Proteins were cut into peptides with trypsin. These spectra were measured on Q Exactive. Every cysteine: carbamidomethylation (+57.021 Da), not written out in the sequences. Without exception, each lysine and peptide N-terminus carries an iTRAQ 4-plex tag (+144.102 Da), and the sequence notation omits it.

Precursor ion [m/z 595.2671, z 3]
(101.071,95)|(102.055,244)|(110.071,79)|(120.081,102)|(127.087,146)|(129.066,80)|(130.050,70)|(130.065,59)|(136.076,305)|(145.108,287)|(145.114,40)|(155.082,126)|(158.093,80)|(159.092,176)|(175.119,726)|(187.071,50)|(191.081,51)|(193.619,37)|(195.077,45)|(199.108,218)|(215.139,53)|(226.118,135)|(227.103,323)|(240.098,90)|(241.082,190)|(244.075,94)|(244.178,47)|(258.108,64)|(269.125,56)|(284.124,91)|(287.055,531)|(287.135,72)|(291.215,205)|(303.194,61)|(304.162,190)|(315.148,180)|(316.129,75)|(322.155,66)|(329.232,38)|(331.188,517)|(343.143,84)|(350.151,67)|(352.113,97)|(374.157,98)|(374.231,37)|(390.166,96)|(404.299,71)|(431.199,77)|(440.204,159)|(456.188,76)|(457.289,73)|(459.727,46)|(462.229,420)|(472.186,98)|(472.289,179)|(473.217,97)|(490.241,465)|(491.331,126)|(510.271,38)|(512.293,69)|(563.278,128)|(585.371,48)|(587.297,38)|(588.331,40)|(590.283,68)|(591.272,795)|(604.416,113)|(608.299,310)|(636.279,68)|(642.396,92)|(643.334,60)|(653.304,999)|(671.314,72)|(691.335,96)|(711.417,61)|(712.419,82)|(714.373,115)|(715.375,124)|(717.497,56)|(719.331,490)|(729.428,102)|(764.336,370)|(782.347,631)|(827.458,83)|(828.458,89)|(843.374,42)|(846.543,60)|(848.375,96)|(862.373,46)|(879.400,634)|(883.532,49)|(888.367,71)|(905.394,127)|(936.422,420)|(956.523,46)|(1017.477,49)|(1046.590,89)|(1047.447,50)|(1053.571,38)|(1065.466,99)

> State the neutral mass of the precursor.
From (m/z − 1.00728) × 3 we get 1782.779 Da.

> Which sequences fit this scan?
WMEQEGPEYWER
Certainty: near certain
Alternative assignments: -

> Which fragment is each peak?
| m/z | ion |
|---|---|
| 653.304 | y4 |
| 591.272 | b3 |
| 175.119 | y1 |
| 879.400 | y6 |
| 782.347 | y5 |
| 331.188 | b1 |
| 719.331 | b4 |
| 490.241 | y3 |
| 936.422 | y7 |
| 462.229 | b2 |
| 764.336 | y5-H2O |
| 227.103 | internal PE |
| 136.076 | Y immonium |
| 145.108 | tag ion |
| 102.055 | E immonium |
| 199.108 | internal PE-CO |
| 304.162 | y2 |
| 159.092 | W immonium |
| 440.204 | y6(2+) |
| 127.087 | internal GP-CO |
| 563.278 | a3 |
| 905.394 | b6 |
| 155.082 | internal GP |
| 1065.466 | y8 |
| 473.217 | y3-NH3 |
| 390.166 | internal PEY |
| 691.335 | a4 |
| 848.375 | b5 |
| 101.071 | Q immonium |
| 284.124 | internal EGP |
| 240.098 | internal EQ-H2O |
| 158.093 | y1-NH3 |
| 431.199 | y6-H2O(2+) |
| 316.129 | internal WE |
| 287.135 | y2-NH3 |
| 888.367 | b6-NH3 |
| 636.279 | y4-NH3 |
| 350.151 | internal YW |
| 322.155 | internal YW-CO |
| 258.108 | internal EQ |
| 303.194 | a1 |
| 1047.447 | y8-H2O |
| 187.071 | internal EG |
| 862.373 | y6-NH3 |

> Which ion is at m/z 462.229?
That's b2 at m/z 462.229, in other words the first 2 residues (WM), charge 1+.

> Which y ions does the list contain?
y1, y2, y3, y4, y5, y6, y7 and y8.

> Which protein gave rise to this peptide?
H-2 class I histocompatibility antigen, Q10 alpha chain (H2-Q10, P01898), residues 75 to 86; number of other genes with the same peptide: 29.

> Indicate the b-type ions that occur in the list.
b1, b2, b3, b4, b5 and b6.